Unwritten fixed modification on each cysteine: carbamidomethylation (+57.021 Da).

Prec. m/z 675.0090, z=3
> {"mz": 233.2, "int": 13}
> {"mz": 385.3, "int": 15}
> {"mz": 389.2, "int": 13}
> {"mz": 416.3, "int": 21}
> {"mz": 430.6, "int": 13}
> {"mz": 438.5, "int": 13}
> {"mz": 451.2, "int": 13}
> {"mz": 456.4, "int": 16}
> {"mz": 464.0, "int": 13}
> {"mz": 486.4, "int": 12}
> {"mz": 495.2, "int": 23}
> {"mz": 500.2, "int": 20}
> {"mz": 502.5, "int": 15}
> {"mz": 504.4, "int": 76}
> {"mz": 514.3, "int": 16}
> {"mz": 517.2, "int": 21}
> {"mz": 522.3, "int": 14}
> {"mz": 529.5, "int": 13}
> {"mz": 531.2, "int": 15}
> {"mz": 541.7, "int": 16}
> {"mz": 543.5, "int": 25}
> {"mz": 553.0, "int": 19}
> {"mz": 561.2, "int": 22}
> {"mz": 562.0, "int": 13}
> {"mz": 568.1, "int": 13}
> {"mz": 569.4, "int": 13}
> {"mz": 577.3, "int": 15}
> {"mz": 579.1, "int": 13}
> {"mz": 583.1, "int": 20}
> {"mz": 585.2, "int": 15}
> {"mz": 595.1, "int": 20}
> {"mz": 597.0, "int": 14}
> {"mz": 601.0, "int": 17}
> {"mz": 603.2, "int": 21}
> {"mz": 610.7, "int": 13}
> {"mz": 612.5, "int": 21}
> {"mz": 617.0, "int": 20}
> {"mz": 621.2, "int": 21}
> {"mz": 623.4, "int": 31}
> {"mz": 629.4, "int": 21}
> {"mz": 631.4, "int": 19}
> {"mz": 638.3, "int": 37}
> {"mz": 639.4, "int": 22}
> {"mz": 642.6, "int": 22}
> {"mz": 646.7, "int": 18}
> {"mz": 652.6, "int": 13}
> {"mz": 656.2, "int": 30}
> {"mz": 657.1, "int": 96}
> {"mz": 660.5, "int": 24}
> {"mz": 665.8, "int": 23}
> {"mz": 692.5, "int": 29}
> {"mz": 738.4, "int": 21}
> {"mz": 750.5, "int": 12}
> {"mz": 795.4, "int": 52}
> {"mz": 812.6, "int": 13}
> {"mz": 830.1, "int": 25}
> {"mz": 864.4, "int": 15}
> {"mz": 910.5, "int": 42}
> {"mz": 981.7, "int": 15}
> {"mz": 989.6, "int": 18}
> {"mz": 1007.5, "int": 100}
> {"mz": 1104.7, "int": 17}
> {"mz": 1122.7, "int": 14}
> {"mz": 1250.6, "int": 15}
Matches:
1. FLQLSALGADPDGDTAYIR	secure
Mods: none
Calculated mass: 2022.0058 Da
Error: -0.3 ppm
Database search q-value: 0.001
Neutral mass: 2022.005 Da
Ion assignments: y4 522.3, y5 +T 623.4, y6 +D 738.4, y7 +G 795.4, y8 +D 910.5, y9 +P 1007.5, y9++ 504.4, y10 +D 1122.7, y12 +GA 1250.6, b3 +FLQ 389.2, b6 +LSA 660.5, a2 233.2, y3 or b9++ 451.2

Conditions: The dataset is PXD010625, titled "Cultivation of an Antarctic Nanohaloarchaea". Sample conditions: run type: fraction series; organism: Candidatus Nanohaloarchaeum antarcticus with Halorubrum lacusprofundi (enrichment co-culture); material: cells (whole cell protein extract); extract: SDS-PAGE gel slice, in-gel trypsin digest; fraction: gel slice 175-315 kDa. The protease here was trypsin. The data come from Orbitrap Fusion Lumos. Expect fragment mass errors of up to 0.5 m/z.